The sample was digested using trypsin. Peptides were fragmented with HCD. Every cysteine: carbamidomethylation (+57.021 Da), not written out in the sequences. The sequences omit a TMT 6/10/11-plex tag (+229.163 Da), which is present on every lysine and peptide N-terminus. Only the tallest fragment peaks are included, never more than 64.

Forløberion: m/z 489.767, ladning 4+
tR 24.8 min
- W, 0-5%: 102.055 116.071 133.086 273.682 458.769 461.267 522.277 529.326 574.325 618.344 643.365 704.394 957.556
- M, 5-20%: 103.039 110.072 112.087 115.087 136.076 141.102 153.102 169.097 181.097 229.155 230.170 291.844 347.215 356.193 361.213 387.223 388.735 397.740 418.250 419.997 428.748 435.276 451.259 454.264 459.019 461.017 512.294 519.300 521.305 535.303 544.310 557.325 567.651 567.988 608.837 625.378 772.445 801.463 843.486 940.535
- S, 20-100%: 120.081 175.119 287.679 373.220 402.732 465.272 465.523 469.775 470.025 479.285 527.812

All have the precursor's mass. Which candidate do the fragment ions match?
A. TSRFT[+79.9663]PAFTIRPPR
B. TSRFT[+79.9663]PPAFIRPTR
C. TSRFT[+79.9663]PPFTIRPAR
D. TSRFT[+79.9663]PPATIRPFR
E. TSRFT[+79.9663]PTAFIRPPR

It is B, TSRFT[+79.9663]PPAFIRPTR. Matched b and y ions per candidate: 7 for A, 9 for B, 7 for C, 7 for D and 7 for E.

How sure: 99%
Ions assigned:
ion	m/z
b5-H3PO4++	402.732
prec-H3PO4++++ 13C	465.523
imm(F)	120.081
y9++	527.812
prec-H3PO4++++	465.272
y8++	479.285
b3++	287.679
y1+	175.119
y3+	373.220
imm(R-NH3)	112.087
b3-NH3+	557.325
b8-H3PO4++	535.303
y4-NH3+	512.294
y5-NH3+	625.378
y6-NH3+	772.445
tag ion	230.170
b6-H3PO4++	451.259
internal-PA-CO	141.102
internal-PA	169.097
y9-NH3++	519.300
b2+	418.250
y7-NH3+	843.486
y8-NH3+	940.535
b4++	361.213
b9-H3PO4++	608.837
y3-NH3+	356.193
b4-NH3+	704.394
y4+	529.326
y8+	957.556